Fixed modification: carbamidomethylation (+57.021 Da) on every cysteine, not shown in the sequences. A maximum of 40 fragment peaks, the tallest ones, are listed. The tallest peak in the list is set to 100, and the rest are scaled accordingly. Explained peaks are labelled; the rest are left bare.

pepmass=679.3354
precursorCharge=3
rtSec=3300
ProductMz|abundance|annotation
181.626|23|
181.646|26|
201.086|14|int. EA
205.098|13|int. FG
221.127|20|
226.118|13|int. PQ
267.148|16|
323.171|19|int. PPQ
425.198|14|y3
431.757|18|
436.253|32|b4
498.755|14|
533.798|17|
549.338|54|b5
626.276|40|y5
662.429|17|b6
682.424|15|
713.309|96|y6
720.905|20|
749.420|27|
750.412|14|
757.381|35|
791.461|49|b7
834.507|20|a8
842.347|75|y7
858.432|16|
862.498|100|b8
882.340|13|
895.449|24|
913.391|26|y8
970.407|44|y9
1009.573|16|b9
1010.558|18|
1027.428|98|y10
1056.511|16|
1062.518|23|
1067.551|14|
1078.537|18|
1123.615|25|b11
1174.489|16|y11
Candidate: LPPQIIEAFGGAESSNYDK [98%]
Formula: C91H138N22O31
Calculated monoisotopic mass: 2034.9898 Da
Error: -2.7 ppm
Bond coverage: 12 of 18
Source protein: Phosphatidylinositol 3-kinase VPS34 (VPS34, P22543)
Stretches of unproven order: L1-Q4, S15-N16, Y17-K19

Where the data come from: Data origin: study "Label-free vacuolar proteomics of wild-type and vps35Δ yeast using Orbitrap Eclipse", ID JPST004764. Sample species: Saccharomyces cerevisiae. Sample conditions: strain: BY4741; material: isolated vacuoles; genotype: vps35 deletion; time: stationary phase. Protein cleavage by trypsin. The peptide ions were fragmented by HCD; the mass spectrometer was Orbitrap Eclipse.